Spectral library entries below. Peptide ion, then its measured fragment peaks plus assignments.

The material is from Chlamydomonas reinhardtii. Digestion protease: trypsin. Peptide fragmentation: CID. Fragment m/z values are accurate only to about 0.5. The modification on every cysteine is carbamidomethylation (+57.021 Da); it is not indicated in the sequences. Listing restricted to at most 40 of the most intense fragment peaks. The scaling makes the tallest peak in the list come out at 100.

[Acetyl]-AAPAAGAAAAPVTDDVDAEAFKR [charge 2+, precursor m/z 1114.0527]
[368.2] 4; [424.3] 4 <b_5>; [439.2] 4; [481.2] 13 <b_6>; [510.3] 4; [552.2] 18 <b_7>; [581.2] 6; [623.3] 19 <b_8>;
[694.4] 13 <b_9>; [721.4] 13 <y_6>; [722.4] 3 <y_6+i>; [731.9] 4 <y_13(2+)>; [765.4] 3 <b_10>; [836.4] 4 <y_7>; [858.5] 3; [902.5] 3 <y_18(2+)>;
[935.5] 8 <y_8>; [938.0] 4 <y_19(2+)>; [1013.3] 4; [1022.2] 25 <y_21(2+)>; [1050.5] 10 <y_9>; [1051.5] 4 <y_9+i>; [1057.7] 11 <y_22(2+)>; [1080.8] 4;
[1095.7] 9; [1096.7] 5; [1165.6] 3 <y_10>; [1187.7] 4; [1266.6] 9 <y_11>; [1462.7] 100 <y_13>; [1463.7] 44 <y_13+i>; [1464.8] 3;
[1533.8] 36 <y_14>; [1534.8] 17 <y_14+i>; [1604.9] 20 <y_15>; [1605.9] 11 <y_15+i>; [1675.8] 14 <y_16>; [1676.9] 6 <y_16+i>; [1803.9] 7 <y_18>; [1804.9] 4 <y_18+i>
How sure: 0.99